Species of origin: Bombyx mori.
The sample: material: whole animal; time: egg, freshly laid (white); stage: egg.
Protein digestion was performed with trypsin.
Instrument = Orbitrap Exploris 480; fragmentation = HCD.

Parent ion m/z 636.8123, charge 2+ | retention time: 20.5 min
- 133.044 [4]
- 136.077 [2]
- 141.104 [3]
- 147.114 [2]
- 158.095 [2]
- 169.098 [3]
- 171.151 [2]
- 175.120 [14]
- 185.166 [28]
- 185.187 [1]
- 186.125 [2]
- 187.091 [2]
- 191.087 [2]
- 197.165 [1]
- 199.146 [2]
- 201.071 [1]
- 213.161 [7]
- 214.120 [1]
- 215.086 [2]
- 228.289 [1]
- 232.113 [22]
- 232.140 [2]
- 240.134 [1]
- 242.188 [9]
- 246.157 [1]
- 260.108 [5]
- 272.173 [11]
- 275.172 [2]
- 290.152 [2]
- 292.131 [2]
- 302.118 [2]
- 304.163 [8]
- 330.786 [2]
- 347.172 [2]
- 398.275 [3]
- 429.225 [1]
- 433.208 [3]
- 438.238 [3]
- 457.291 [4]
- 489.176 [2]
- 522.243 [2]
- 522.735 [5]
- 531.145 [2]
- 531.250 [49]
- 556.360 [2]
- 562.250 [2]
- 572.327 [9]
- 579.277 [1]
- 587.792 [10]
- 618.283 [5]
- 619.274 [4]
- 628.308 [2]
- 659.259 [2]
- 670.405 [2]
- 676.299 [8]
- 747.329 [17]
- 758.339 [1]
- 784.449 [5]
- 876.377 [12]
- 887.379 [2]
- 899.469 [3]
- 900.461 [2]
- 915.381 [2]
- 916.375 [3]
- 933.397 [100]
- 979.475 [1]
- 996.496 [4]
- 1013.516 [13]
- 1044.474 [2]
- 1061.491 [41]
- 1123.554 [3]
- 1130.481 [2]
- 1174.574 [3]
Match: C(+57.02)VNDNNVK(+57.02)PR (fairly high, 90%)
Error: +4.7 ppm; Matched intensity: 19%; Backbone bonds with an ion: 8 of 9; Residues whose order the peaks leave open: C1-V2
Assignments: [(232.113, "a2"), (175.120, "y1"), (1013.516, "y8"), (272.173, "y2"), (260.108, "b2"), (784.449, "y6"), (457.291, "y3"), (996.496, "y8-NH3"), (133.044, "a1"), (899.469, "y7"), (670.405, "y5"), (556.360, "y4"), (489.176, "b4"), (628.308, "precursor-NH3^2"), (158.095, "y1-NH3")]